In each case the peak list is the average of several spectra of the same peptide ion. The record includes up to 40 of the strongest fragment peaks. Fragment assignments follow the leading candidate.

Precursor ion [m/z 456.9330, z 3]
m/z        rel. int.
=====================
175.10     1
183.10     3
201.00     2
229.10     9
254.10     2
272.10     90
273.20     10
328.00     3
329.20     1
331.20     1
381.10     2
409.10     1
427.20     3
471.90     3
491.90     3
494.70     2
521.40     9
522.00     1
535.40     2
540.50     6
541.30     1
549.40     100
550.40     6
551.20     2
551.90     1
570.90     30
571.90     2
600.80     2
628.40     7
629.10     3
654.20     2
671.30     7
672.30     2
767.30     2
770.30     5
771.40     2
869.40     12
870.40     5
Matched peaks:
y2	272.10
y8 2+	471.90
y9 2+	521.40
y10 2+	570.90
y11 2+	628.40
b2	229.10
b3	328.00
b4	427.20
b7	767.30
b9 2+	491.90
b10 2+	549.40
a2	201.00
First choice: LDVVNLISKDPR [0.99]
Monoisotopic mass: 1367.7773 Da; Backbone bonds with an ion: 7 of 11; Protein's organism: Escherichia coli

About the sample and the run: In terms of species, the sample is from Escherichia coli. Ions fragmented via CID. Fragment tolerance: 0.5 m/z.